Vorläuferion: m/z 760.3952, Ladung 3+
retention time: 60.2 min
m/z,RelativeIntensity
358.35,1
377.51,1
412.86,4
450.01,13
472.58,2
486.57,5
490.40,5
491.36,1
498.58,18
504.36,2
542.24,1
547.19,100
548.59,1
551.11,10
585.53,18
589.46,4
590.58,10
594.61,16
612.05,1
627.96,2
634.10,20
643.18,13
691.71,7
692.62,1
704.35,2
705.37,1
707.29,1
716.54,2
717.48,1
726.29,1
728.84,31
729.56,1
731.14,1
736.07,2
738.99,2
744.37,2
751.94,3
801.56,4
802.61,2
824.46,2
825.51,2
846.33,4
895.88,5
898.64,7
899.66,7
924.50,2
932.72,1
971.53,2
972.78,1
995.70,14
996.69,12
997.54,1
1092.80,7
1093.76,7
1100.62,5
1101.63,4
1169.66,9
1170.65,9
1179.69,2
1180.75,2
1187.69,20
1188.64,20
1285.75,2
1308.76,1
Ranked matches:
1. [+229.1629]-QEEHAFESPPPPDVGGK[+229.1629] (0.99)
Modified residues: a TMT 6/10/11-plex tag on the N-terminus and a TMT 6/10/11-plex tag on K17; Molecular formula: C96[13C]8H157N23[15N]2O32; Monoisotopic mass: 2278.1636 Da; Error: +0.1 ppm; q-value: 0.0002; Residues the ladder does not order: Q1-A5, P12-D13, G15-K17
Explained peaks: y3+ (490.40), y4+ (589.46), y6+ (801.56), y7+ (898.64), y7++ (450.01), y8+ (995.70), y8++ (498.58), y9+ (1092.80), y9++ (547.19), y10++ (590.58), y12++ (728.84), b5++ (412.86), b6++ (486.57), b7+ (1100.62), b7++ (551.11), b8+ (1187.69), b8++ (594.61), b9++ (643.18), b10++ (691.71), b8-H2O+ (1169.66), b8-NH3+ (1170.65), b8-H2O++ (585.53), b9-H2O++ (634.10), y3+ M+1 (491.36), y6+ M+1 (802.61), b7+ M+1 (1101.63)

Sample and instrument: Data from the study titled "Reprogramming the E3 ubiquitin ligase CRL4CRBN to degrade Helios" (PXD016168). Organism: Homo sapiens. Recorded for this sample: run type: fraction series; strain: Jurkat; material: cells; health: T-cell acute lymphoblastic leukemia cell line; time: 4 hours; tmt channels: vehicle (DMSO) x3, ALV1 1 µM, ALV2 1 µM; fraction: 18. Enzymatic digestion was performed using trypsin. Instrument = Orbitrap Fusion Lumos; fragmentation = CID. Expect fragment mass errors of up to 0.5 m/z.